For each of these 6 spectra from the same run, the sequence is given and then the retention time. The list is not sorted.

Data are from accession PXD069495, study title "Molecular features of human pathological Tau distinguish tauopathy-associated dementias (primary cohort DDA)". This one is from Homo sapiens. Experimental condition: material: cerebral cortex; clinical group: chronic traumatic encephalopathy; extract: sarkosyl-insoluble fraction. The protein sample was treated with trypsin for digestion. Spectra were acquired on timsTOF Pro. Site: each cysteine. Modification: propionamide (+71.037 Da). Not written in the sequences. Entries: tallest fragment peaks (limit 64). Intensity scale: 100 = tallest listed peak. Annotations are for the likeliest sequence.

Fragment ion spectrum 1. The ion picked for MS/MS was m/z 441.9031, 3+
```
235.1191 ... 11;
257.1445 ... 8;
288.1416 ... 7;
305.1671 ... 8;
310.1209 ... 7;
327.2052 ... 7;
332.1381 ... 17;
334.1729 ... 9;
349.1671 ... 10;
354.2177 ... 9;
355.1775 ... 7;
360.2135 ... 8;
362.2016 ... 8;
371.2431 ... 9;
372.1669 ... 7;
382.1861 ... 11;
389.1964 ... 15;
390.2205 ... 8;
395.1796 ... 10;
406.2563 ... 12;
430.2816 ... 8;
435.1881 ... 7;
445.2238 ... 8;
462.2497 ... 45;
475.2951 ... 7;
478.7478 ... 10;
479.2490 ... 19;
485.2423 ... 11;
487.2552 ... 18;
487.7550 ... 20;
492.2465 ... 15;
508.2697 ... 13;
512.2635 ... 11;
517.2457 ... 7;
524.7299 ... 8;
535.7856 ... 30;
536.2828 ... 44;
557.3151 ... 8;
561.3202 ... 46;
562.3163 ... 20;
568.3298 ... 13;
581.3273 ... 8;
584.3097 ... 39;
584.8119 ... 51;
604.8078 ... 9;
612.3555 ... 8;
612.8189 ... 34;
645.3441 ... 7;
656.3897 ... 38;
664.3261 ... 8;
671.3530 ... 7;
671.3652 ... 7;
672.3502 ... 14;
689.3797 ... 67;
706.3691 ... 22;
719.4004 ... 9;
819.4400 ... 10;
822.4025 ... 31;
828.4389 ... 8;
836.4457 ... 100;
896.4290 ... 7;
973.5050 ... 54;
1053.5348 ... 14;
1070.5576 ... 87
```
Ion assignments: 349.1671: y(2)+ +CR, 462.2497: y(3)+ +I, 561.3202: y(4)+ +V, 689.3797: y(5)+ +Q, 836.4457: y(6)+ +F, 973.5050: y(7)+ +H, 487.2552: y(7)++, 1070.5576: y(8)+ +P, 535.7856: y(8)++, 584.3097: y(9)++ +P, 612.8189: y(10)++ +G, 332.1381: y(2)-NH3+, 445.2238: y(3)-NH3+, 672.3502: y(5)-NH3+, 478.7478: y(7)-NH3++, 1053.5348: y(8)-NH3+, 235.1191: PH internal, 382.1861: PHF internal, 389.1964: GPPH internal, 512.2635: HFQV internal, 706.3691: PPHFQV internal, 487.7550: y(7)++ isotope, 584.8119: y(9)++ isotope
Peptide matches:
* VGPPHFQVICR, almost certain, 99%
Recorded at 43.0 min

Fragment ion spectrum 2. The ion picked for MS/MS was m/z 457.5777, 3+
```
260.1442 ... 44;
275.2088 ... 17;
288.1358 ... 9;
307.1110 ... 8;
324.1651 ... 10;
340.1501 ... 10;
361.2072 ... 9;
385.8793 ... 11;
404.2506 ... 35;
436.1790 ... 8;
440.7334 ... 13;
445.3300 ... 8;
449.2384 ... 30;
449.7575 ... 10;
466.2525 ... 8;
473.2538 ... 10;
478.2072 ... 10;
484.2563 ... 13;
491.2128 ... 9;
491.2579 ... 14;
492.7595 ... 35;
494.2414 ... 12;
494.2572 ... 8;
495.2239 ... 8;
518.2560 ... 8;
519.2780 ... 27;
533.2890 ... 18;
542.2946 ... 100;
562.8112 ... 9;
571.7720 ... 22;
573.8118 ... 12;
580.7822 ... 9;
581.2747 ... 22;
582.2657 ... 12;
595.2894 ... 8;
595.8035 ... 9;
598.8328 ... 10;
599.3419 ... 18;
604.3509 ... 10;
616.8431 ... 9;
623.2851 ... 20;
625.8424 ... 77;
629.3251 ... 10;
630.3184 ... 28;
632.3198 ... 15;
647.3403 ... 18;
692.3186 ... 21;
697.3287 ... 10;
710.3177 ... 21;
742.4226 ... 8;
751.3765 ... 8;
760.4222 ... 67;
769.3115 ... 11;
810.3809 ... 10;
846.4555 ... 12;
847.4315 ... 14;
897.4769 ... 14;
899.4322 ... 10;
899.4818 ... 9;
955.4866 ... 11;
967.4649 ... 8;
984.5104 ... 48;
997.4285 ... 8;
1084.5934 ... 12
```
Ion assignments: 275.2088: y(2)+ +KK, 404.2506: y(3)+ +E, 519.2780: y(4)+ +D, 260.1442: y(4)++, 647.3403: y(5)+ +Q, 324.1651: y(5)++, 760.4222: y(6)+ +L, 897.4769: y(7)+ +H, 449.2384: y(7)++, 984.5104: y(8)+ +S, 492.7595: y(8)++, 542.2946: y(9)++ +V, 598.8328: y(10)++ +I, 288.1358: b(2)+ +CI, 967.4649: b(8)+, 629.3251: y(5)-H2O+, 630.3184: y(5)-NH3+, 742.4226: y(6)-H2O+, 440.7334: y(7)-NH3++, 533.2890: y(9)-H2O++
Peptide matches:
* CIVSHLQDEKK, almost certain, 99%
Recorded at 14.6 min

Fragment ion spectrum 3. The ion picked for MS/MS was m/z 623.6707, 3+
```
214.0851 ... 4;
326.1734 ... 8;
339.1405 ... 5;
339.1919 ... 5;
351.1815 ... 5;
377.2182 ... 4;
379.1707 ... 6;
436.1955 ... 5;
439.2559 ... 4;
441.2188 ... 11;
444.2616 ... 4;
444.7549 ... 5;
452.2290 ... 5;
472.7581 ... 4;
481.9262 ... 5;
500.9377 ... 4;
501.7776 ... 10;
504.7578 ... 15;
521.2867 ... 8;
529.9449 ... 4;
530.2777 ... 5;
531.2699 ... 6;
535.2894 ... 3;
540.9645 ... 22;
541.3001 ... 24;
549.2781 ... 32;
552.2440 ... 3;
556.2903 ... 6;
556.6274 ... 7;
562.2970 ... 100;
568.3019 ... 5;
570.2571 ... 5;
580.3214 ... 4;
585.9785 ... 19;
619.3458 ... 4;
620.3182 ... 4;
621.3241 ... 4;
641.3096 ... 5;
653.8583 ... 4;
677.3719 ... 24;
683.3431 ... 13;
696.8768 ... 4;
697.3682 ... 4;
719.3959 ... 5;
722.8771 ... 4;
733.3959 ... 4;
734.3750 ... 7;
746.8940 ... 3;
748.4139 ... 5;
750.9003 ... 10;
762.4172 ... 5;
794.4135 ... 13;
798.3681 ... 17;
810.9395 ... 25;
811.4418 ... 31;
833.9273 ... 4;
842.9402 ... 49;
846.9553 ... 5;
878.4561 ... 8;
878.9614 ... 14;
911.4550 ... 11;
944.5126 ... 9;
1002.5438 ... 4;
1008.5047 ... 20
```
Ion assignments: 441.2188: y(3)+ +FM(ox)K, 570.2571: y(4)+ +E, 683.3431: y(5)+ +I, 798.3681: y(6)+ +D, 911.4550: y(7)+ +L, 1008.5047: y(8)+ +P, 504.7578: y(8)++, 653.8583: y(11)++ +GLK, 750.9003: y(13)++ +GH, 794.4135: y(14)++ +S, 529.9449: y(14)+++, 842.9402: y(15)++ +P, 562.2970: y(15)+++, 878.4561: y(16)++ +A, 585.9785: y(16)+++, 620.3182: b(7)+, 733.3959: b(8)+ +L, 377.2182: y(3)-CH4SO+, 552.2440: y(4)-H2O+, 619.3458: y(5)-CH4SO+, 734.3750: y(6)-CH4SO+, 944.5126: y(8)-CH4SO+, 472.7581: y(8)-CH4SO++, 762.4172: y(14)-CH4SO++, 810.9395: y(15)-CH4SO++, 833.9273: y(15)-H2O++, 326.1734: PLD internal, 339.1405: SGHG internal, 379.1707: PSGH internal, 436.1955: PSGHG internal, 439.2559: PLDI internal, 549.2781: PSGHGL internal, 568.3019: PLDIE internal, 530.2777: y(14)+++ isotope, 811.4418: y(15)-CH4SO++ isotope, 878.9614: y(16)++ isotope
Peptide matches:
* IAPSGHGLKPLDIEFM(ox)K, almost certain, 99%
Recorded at 51.4 min

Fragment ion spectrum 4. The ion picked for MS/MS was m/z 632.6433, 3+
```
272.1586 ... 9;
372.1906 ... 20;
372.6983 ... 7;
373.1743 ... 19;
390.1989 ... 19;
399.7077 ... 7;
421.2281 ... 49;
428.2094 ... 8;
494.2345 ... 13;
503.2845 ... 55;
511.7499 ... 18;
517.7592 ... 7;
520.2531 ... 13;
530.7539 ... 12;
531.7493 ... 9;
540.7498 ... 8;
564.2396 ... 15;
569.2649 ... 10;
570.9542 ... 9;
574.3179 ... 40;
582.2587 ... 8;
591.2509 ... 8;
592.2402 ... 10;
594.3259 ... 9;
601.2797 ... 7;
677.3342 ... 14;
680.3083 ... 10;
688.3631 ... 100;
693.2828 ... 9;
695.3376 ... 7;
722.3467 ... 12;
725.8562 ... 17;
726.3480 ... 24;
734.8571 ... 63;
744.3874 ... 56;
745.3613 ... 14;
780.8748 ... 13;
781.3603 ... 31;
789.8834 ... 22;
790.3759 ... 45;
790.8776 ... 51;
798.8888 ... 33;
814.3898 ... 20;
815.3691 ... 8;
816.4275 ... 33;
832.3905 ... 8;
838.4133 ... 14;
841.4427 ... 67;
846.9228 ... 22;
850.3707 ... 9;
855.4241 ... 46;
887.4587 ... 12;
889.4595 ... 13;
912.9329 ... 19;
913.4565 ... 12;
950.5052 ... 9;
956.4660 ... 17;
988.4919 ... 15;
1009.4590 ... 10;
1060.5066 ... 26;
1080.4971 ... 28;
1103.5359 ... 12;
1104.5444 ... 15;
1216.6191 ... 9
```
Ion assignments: 390.1989: y(3)+ +QDK, 503.2845: y(4)+ +L, 574.3179: y(5)+ +A, 688.3631: y(6)+ +N, 816.4275: y(7)+ +Q, 887.4587: y(8)+ +A, 988.4919: y(9)+ +T, 1103.5359: y(10)+ +D, 1216.6191: y(11)+ +L, 677.3342: y(12)++ +H, 734.8571: y(13)++ +N(deam), 798.8888: y(14)++ +Q, 855.4241: y(15)++ +L, 912.9329: y(16)++ +D, 428.2094: b(4)+, 680.3083: b(6)+ +N(deam)H, 1009.4590: b(9)+ +LDT, 1080.4971: b(10)+ +A, 540.7498: b(10)++, 372.1906: y(3)-H2O+, 373.1743: y(3)-NH3+, 399.7077: y(7)-H2O++, 725.8562: y(13)-H2O++, 726.3480: y(13)-NH3++, 789.8834: y(14)-H2O++, 790.3759: y(14)-NH3++, 846.9228: y(15)-NH3++, 531.7493: b(10)-H2O++, 745.3613: b(14)-NH3++, 272.1586: a(3)+, 494.2345: LQN(deam)H internal, 790.8776: y(14)-NH3++ isotope, 1104.5444: y(10)+ isotope
Peptide matches:
* ADLQN(deam)HLDTAQNALQDK, almost certain, 98%
Recorded at 39.4 min

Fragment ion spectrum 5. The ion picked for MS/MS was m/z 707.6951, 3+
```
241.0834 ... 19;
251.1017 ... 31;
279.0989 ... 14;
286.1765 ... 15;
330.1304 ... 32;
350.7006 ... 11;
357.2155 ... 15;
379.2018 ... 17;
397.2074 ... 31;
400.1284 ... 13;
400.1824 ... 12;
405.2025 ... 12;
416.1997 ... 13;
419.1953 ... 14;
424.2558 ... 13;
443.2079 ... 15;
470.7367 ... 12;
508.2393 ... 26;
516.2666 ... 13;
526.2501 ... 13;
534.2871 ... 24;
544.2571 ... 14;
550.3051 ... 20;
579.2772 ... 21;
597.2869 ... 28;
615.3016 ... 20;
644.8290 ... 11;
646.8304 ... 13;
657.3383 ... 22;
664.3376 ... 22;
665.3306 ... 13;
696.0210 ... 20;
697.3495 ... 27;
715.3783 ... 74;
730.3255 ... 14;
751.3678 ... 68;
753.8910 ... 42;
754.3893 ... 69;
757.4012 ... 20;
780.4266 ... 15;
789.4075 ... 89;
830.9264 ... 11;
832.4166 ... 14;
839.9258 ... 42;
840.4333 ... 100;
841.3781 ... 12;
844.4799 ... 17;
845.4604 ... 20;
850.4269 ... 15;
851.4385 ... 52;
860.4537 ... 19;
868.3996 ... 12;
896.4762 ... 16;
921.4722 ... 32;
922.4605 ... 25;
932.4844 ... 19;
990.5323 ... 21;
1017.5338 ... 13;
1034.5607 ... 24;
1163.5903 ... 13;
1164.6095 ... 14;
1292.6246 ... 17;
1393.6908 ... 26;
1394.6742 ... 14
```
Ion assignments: 405.2025: y(3)+ +EEK, 664.3376: y(5)+ +MK, 751.3678: y(6)+ +S, 850.4269: y(7)+ +V, 921.4722: y(8)+ +A, 1034.5607: y(9)+ +L, 1163.5903: y(10)+ +E, 1292.6246: y(11)+ +E, 646.8304: y(11)++, 1393.6908: y(12)+ +T, 697.3495: y(12)++, 753.8910: y(13)++ +I, 789.4075: y(14)++ +A, 839.9258: y(15)++ +T, 896.4762: y(16)++ +L, 330.1304: b(3)+ +EEA, 443.2079: b(4)+ +L, 544.2571: b(5)+ +T, 615.3016: b(6)+ +A, 516.2666: y(4)-NH3+, 832.4166: y(7)-H2O+, 1017.5338: y(9)-NH3+, 830.9264: y(15)-H2O++, 241.0834: b(2)-H2O+, 526.2501: b(5)-H2O+, 597.2869: b(6)-H2O+, 286.1765: ALT internal, 357.2155: ALTA internal, 754.3893: y(13)++ isotope
Peptide matches:
* EEALTAITEELAVSMKEEK, almost certain, 99%
Recorded at 85.2 min

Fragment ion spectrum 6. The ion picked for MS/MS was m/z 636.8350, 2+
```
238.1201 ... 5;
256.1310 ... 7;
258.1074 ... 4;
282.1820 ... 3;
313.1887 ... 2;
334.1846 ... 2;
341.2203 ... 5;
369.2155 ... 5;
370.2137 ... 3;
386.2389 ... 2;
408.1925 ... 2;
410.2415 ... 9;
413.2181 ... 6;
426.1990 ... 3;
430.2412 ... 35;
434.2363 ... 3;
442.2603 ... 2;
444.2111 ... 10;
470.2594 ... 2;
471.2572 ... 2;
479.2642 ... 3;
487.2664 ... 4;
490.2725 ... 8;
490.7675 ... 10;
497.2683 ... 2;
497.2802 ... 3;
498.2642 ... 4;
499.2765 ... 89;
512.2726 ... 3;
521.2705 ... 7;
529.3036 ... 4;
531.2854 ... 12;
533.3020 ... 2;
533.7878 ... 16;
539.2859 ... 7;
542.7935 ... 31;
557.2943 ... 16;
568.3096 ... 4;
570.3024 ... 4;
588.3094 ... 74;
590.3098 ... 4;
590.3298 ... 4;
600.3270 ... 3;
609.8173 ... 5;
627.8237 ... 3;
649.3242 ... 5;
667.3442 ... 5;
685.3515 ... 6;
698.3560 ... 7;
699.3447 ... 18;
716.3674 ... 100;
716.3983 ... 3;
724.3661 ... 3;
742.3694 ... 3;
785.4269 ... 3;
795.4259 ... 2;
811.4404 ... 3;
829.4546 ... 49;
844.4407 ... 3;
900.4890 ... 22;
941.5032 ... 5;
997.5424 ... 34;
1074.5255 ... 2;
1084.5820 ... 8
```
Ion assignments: 430.2412: y(4)+, 531.2854: y(5)+ +T, 588.3094: y(6)+ +G, 716.3674: y(7)+ +Q, 829.4546: y(8)+ +L, 900.4890: y(9)+ +A, 997.5424: y(10)+ +P, 499.2765: y(10)++, 1084.5820: y(11)+ +S, 542.7935: y(11)++, 444.2111: b(5)+, 557.2943: b(6)+ +L, 685.3515: b(7)+ +Q, 742.3694: b(8)+ +G, 413.2181: y(4)-NH3+, 570.3024: y(6)-H2O+, 698.3560: y(7)-H2O+, 699.3447: y(7)-NH3+, 811.4404: y(8)-H2O+, 490.2725: y(10)-H2O++, 490.7675: y(10)-NH3++, 533.7878: y(11)-H2O++, 258.1074: b(3)-H2O+, 426.1990: b(5)-H2O+, 539.2859: b(6)-H2O+, 667.3442: b(7)-H2O+, 724.3661: b(8)-H2O+, 627.8237: precursor-H2O++, 238.1201: SPA-H2O internal, 256.1310: SPA internal, 282.1820: PAL internal, 313.1887: ALQ internal, 369.2155: SPAL internal, 410.2415: PALQ internal, 568.3096: PALQGT internal
Peptide matches:
* STSPALQGTPASR, almost certain, 99%
Recorded at 21.6 min